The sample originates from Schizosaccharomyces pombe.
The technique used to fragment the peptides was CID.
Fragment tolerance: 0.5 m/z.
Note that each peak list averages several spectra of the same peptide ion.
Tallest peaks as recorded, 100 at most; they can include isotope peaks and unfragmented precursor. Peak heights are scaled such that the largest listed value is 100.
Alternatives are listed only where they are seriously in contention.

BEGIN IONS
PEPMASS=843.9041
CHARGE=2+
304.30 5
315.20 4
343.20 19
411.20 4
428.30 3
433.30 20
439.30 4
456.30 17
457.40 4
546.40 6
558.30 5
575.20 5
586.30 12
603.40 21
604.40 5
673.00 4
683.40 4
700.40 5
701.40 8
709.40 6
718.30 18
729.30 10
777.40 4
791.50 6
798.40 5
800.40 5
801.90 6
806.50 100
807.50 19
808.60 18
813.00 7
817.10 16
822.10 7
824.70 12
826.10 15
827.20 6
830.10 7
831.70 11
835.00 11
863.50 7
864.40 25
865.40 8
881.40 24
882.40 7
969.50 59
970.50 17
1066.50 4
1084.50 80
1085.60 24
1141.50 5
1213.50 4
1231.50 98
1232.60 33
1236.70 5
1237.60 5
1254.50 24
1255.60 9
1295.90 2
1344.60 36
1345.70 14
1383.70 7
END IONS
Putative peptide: DNILFDYPYIEER, 0.99
Modifications: none
Formula: C78H111N17O25
Bond coverage: 10 of 12
Protein match: ATP-binding cassette transporter abc4 (abc4, Q9P7V2)
Position in protein: 696-708
Organism: Schizosaccharomyces pombe
Order not fixed by the main ion series: D1-N2, E12-R13
What each peak is: y2 = 304.30 | a3 = 315.20 | b3 = 343.20 | a4 = 428.30 | y3 = 433.30 | b4-17 = 439.30 | b4 = 456.30 | b4 iso1 = 457.40 | y4 = 546.40 | a5 = 575.20 | b5-17 = 586.30 | b5 = 603.40 | b5 iso1 = 604.40 | y10(2+) = 673.00 | b6-18 = 700.40 | b6-17 = 701.40 | y5 = 709.40 | b6 = 718.30 | y11(2+) = 729.30 | y6 = 806.50 | y6 iso1 = 807.50 | p-18(2+) = 835.00 | b7-18 = 863.50 | b7-17 = 864.40 | b7-17 iso1 = 865.40 | b7 = 881.40 | b7 iso1 = 882.40 | y7 = 969.50 | y7 iso1 = 970.50 | y8-18 = 1066.50 | y8 = 1084.50 | y8 iso1 = 1085.60 | b9 = 1141.50 | y9-18 = 1213.50 | y9 = 1231.50 | y9 iso1 = 1232.60 | b10-18 = 1236.70 | b10 = 1254.50 | b10 iso1 = 1255.60 | y10 = 1344.60 | y10 iso1 = 1345.70 | b11 = 1383.70